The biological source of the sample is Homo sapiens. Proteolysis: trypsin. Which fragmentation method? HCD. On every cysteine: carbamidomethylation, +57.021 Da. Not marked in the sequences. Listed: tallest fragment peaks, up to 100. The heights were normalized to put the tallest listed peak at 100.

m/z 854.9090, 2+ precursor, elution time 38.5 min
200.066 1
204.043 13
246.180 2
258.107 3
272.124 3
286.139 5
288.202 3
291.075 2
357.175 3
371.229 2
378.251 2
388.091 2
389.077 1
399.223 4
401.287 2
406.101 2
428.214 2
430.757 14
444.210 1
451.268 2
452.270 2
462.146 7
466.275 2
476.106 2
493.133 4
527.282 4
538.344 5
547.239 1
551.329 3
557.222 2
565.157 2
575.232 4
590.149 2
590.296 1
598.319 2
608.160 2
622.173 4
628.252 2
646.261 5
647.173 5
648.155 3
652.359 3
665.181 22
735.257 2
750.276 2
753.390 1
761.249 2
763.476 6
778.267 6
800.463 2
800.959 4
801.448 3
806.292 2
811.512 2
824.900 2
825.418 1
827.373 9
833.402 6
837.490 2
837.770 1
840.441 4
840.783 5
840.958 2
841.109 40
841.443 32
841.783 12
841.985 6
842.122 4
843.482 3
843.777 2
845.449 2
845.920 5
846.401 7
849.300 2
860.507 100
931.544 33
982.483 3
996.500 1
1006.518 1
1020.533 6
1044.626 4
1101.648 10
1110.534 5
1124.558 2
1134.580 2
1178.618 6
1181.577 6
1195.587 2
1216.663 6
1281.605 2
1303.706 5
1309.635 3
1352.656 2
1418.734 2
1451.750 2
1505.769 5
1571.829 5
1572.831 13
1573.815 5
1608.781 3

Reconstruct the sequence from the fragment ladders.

Charge 2+ and m/z 854.9090 put the neutral mass of the precursor at 1707.803 Da.

y ladder, read from the C-terminal end, beginning with water plus a proton (19.018):
y2 288.202: +269.184 = a gap that may be L/I + R (this step gives no order)
y3 401.287: +113.085 = L/I
y4 538.344: +137.057 = H
y 860.507: +322.163 = residues not identified by this step
y 931.544: +71.037 = A
y 1044.626: +113.082 = L/I
y 1101.648: +57.022 = G
y 1303.706: +202.058 = a gap that may be A + M, or D + S (this step gives no order)
y 1418.734: +115.028 = D
y 1505.769: +87.035 = S
MH+ exceeds the last y ion by 203.04, corresponding to C(+57.02) with the terminal +43.01

b series, read from the N-terminus, starting from a proton (1.007):
b1 204.043: +203.036 = C(+57.02) with the terminal +43.01
b2 291.075: +87.032 = S
b3 406.101: +115.026 = D
b4 493.133: +87.032 = S
b5 608.160: +115.027 = D
b6 665.181: +57.021 = G
b7 778.267: +113.086 = L/I
b8 849.300: +71.033 = A

Reading, N- to C-terminus: (+43.01)-CSDSDGLA{322.163}HL{269.184} (unresolved stretches are given as masses). Any L could be I.

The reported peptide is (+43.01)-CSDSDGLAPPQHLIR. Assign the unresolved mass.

322.163 Da is PPQ, whose residues add up to 322.164.
269.184 Da is IR, whose residues add up to 269.185.
Its calculated mass is 1707.800 Da, and the precursor gives 1707.803.

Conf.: secure, 99%
Explained peaks: b1 at 204.043, int DGL at 286.139, y2 at 288.202, b2 at 291.075, int DGLA at 357.175, b3-18 at 388.091, y3 at 401.287, b3 at 406.101, y7(2+) at 430.757, y8(2+) at 466.275, b4 at 493.133, y4 at 538.344, y10(2+) at 551.329, b5-18 at 590.149, b5 at 608.160, b6-18 at 647.173, y12(2+) at 652.359, b6 at 665.181, y14(2+) at 753.390, b7 at 778.267, y7-17 at 843.482, b8 at 849.300, y7 at 860.507, y8 at 931.544, y9 at 1044.626, y10 at 1101.648, y12 at 1303.706, y13 at 1418.734, y14 at 1505.769